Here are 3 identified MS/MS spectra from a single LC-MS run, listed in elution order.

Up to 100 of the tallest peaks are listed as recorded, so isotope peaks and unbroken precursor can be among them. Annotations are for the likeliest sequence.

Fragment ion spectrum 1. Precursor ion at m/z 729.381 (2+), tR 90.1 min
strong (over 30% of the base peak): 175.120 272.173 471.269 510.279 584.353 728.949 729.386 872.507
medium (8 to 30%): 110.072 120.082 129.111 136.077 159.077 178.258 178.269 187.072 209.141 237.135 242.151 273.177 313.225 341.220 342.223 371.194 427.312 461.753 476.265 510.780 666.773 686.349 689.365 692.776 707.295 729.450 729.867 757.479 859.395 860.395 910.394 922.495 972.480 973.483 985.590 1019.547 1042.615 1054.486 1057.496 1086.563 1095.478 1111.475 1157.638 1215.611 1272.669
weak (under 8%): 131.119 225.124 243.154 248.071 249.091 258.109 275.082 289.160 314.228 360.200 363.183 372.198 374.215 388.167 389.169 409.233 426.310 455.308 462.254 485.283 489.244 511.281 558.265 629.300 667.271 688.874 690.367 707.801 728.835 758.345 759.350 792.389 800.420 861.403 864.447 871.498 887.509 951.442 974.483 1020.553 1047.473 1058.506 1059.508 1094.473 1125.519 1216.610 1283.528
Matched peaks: y2 272.173 | y1 175.120 | y8 iso1 860.395 | b2 242.151 | y2 iso1 273.177 | b3 371.194 | y8 859.395 | y9 iso1 973.483 | y9 972.480 | y6 629.300 | y7 758.345 | b2 iso1 243.154 | b2-NH3 225.124 | y8 iso2 861.403 | b3 iso1 372.198 | y5 558.265 | y7 iso1 759.350 | y9 iso2 974.483
Assignment: LQELLTEAGNDPR isolated at M+2
P(correct): 0.99
PTMs: none
Intensity explained: 22%

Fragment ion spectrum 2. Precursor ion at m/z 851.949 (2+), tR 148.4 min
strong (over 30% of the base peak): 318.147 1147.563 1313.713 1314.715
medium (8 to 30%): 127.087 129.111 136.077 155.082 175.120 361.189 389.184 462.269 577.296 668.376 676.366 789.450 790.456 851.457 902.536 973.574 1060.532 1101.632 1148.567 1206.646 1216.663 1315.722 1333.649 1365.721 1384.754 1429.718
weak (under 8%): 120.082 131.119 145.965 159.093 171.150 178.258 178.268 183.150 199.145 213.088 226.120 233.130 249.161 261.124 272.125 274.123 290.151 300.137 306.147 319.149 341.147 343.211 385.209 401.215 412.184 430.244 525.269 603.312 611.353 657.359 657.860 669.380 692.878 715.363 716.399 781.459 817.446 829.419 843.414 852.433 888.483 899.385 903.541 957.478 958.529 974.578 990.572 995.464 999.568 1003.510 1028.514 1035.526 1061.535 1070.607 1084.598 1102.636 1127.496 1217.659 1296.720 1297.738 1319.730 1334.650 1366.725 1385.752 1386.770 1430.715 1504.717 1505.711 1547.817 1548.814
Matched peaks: y12 1313.713 | y12 iso1 1314.715 | b3 318.147 | y12 iso2 1315.722 | y7 789.450 | b4 389.184 | a4 361.189 | y8 902.536 | y4 462.269 | y9 973.574 | y1 175.120 | b2 155.082 | imm(Y) 136.077 | y10 1101.632 | y13 1384.754 | y6 676.366 | y5 577.296 | a2 127.087 | y11 1216.663 | y7 iso1 790.456 | int APDQ 412.184 | b3-H2O 300.137 | int PDQ 341.147 | y13 iso1 1385.752 | y9 iso1 974.578 | y11 iso1 1217.659 | int PY-CO 233.130 | y10 iso1 1102.636 | a3 290.151 | y14 1547.817 | y8 iso1 903.541 | b3 iso1 319.149 | int PD 213.088 | int PDQAI 525.269 | y12²⁺ 657.359 | y12²⁺ iso1 657.860 | y10-NH3 1084.598 | y13²⁺ 692.878 | int PY 261.124 | y14 iso1 1548.814
Assignment: GPYAPDQAILVDLSSR isolated at M+1
P(correct): 0.99
PTMs: none
Intensity explained: 58%

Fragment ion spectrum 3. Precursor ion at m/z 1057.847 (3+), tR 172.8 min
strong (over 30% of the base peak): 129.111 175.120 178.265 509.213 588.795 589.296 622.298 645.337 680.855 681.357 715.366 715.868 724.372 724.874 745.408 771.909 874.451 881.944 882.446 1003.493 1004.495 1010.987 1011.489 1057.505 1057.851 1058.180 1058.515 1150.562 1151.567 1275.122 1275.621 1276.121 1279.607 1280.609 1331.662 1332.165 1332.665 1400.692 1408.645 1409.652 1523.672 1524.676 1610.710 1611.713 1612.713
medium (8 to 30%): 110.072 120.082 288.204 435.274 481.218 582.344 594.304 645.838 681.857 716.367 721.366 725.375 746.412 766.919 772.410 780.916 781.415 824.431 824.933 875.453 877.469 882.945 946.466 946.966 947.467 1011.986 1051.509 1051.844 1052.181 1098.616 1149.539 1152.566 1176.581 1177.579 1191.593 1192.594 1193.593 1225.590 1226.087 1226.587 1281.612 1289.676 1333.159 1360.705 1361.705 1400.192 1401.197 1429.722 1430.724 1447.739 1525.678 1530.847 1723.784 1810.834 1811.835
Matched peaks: y8 1150.562 | y12 1610.710 | b15²⁺ 724.372 | b15-H2O²⁺ 715.366 | y12 iso1 1611.713 | b12²⁺ 588.795 | y7 1003.493 | b15²⁺ iso1 724.874 | b14²⁺ 680.855 | b15-H2O²⁺ iso1 715.868 | y6 874.451 | y8 iso1 1151.567 | y9 1279.607 | y21²⁺ iso1 1275.621 | y5 745.408 | y10 1408.645 | y22²⁺ iso1 1332.165 | b14²⁺ iso1 681.357 | b7 622.298 | b6 509.213 | y9 iso1 1280.609 | y11 1523.672 | b12²⁺ iso1 589.296 | y22²⁺ iso2 1332.665 | y22²⁺ 1331.662 | y1 175.120 | y7 iso1 1004.495 | b16-H2O²⁺ 771.909 | b18²⁺ 881.944 | b13²⁺ 645.337 | b18²⁺ iso1 882.446 | y10 iso1 1409.652 | b20²⁺ iso1 1011.489 | y23²⁺ iso1 1400.692 | y11 iso1 1524.676 | y21²⁺ iso2 1276.121 | y12 iso2 1612.713 | b20²⁺ 1010.987 | y21²⁺ 1275.122 | b9 877.469 | y4 582.344 | b19²⁺ 946.466 | b16-H2O²⁺ iso1 772.410 | b14 1360.705 | b12 1176.581 | y6 iso1 875.453 | b8 721.366 | b15²⁺ iso2 725.375 | y23²⁺ iso2 1401.197 | y23²⁺ 1400.192 | y3 435.274 | b19²⁺ iso1 946.966 | b15 1447.739 | precursor-H2O³⁺ iso1 1051.844 | y20²⁺ iso1 1226.087 | b17²⁺ 824.431 | b20²⁺ iso2 1011.986 | y8 iso2 1152.566 | b15-H2O²⁺ iso2 716.367 | precursor-H2O³⁺ iso2 1052.181 | a6 481.218 | y20²⁺ 1225.590 | b13²⁺ iso1 645.838 | b17²⁺ iso1 824.933 | b15-H2O 1429.722 | b16²⁺ 780.916 | b16²⁺ iso1 781.415 | y5 iso1 746.412 | b14 iso1 1361.705 | y9 iso2 1281.612 | b14²⁺ iso2 681.857 | a7 594.304 | b13 1289.676 | y14 iso1 1811.835 | imm(H) 110.072 | y20²⁺ iso2 1226.587 | imm(F) 120.082 | y14 1810.834 | y2 288.204 | y11 iso2 1525.678 | b15-H2O iso1 1430.724 | b12 iso1 1177.579 | b18²⁺ iso2 882.945 | y13 1723.784 | b19²⁺ iso2 947.467 | precursor-H2O³⁺ 1051.509 | y22²⁺ iso3 1333.159
Assignment: GAGDAHIVRPSDIASISDEEFEEYFFLR isolated at M+1
P(correct): 0.99
PTMs: none
Intensity explained: 86%

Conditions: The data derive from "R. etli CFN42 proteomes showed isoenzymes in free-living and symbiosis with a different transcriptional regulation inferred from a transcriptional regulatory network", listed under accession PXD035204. Sampled organism(s): Rhizobium etli CFN 42. Recorded for this sample: strain: CFN42; material: bacteroids from root nodules; setting: symbiosis with Phaseolus vulgaris; time: 18 days post-inoculation. The digest was prepared with trypsin. Acquisition: HCD on LTQ.